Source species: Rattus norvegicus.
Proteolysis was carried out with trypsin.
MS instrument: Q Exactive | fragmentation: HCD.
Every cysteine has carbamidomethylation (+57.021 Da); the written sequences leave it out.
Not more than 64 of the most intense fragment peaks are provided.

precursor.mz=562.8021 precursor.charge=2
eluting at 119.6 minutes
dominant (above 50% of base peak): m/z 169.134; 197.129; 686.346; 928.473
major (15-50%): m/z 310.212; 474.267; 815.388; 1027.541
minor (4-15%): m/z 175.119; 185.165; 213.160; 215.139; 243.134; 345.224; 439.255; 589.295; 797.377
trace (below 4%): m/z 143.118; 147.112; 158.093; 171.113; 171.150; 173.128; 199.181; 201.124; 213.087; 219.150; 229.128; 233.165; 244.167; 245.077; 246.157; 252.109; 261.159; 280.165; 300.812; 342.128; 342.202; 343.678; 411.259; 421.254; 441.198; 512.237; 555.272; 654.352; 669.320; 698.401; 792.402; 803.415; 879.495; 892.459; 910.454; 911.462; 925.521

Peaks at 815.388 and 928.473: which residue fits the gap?
That is a gap of 113.085, so it matches leucine or isoleucine (L/I) (residue mass 113.084).

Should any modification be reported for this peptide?
Modifications to report: none.

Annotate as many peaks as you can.
y1+ 175.12
y2+ 246.16
y3+ 345.22
y4+ 474.27
y5+ 589.30
y6+ 686.35
y6++ 343.68
y7+ 815.39
y8+ 928.47
y9+ 1027.54
b2+ 197.13
b3+ 310.21
b4+ 439.26
y1-NH3+ 158.09
y2-NH3+ 229.13
y6-NH3+ 669.32
y7-H2O+ 797.38
y8-H2O+ 910.45
a2+ 169.13
a4+ 411.26
internal VA-CO 143.12
internal VA 171.11
internal VL-CO 185.17
internal PD 213.09
internal VL 213.16
internal LE-CO 215.14
internal LE 243.13
internal DE 245.08
internal EPD 342.13
internal VLE 342.20
internal PDEV 441.20
internal PDEVA 512.24

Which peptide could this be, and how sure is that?
PVLEPDEVAR
Confidence: very strong, 99%

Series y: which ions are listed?
y1, y2, y3, y4, y5, y6, y7, y8 and y9.

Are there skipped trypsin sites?
The peptide contains none.